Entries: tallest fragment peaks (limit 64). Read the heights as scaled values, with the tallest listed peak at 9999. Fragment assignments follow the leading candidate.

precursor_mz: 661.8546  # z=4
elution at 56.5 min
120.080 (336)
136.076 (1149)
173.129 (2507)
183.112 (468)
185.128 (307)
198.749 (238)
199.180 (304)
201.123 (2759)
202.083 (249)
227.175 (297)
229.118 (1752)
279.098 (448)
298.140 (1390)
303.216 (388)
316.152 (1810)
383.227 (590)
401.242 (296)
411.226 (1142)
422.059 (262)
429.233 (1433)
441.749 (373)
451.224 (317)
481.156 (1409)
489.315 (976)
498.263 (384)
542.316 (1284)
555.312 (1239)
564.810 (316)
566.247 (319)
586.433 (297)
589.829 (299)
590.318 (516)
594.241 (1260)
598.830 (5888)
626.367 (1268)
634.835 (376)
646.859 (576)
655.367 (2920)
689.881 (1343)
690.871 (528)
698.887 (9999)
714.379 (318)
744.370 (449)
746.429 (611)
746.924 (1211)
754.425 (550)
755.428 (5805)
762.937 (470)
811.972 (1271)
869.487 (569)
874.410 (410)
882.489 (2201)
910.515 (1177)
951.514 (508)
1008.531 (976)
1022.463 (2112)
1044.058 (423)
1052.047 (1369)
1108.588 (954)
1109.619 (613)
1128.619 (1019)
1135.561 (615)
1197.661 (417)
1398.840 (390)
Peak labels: immonium Y = 136.076, int LL-CO = 199.180, a2 = 201.123, int SN = 202.083, int LL = 227.175, b2 = 229.118, int DY = 279.098, b3-H2O = 298.140, y2 = 303.216, b3 = 316.152, a4 = 401.242, b4-H2O = 411.226, b4 = 429.233, y7^2 = 441.749, int SDYD = 481.156, y4 = 489.315, b5 = 542.316, y9^2 = 555.312, y10-H2O^2 = 589.829, y10-NH3^2 = 590.318, y10^2 = 598.830, y5 = 626.367, y11-NH3^2 = 646.859, y11^2 = 655.367, y12-H2O^2 = 689.881, y12^2 = 698.887, b7 = 744.370, y13-H2O^2 = 746.429, y13-NH3^2 = 746.924, y6 = 754.425, y13^2 = 755.428, y14^2 = 811.972, y15^2 = 869.487, y7 = 882.489, y17^2 = 1008.531, b9 = 1022.463, y18^2 = 1052.047, y19^2 = 1108.588, y9 = 1109.619, b10 = 1135.561
Rank 1: LDSLLSDYDILSLSNIQQHSVRK [0.99]
Elemental formula: C115H190N32O39 | Share of listed intensity explained: 82% | Backbone bonds with an ion: 18 of 22 | Species: Homo sapiens | Neutral mass: 2643.389 Da

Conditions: The origin of the sample is Homo sapiens. Enzyme: trypsin. Fragmentation type: HCD.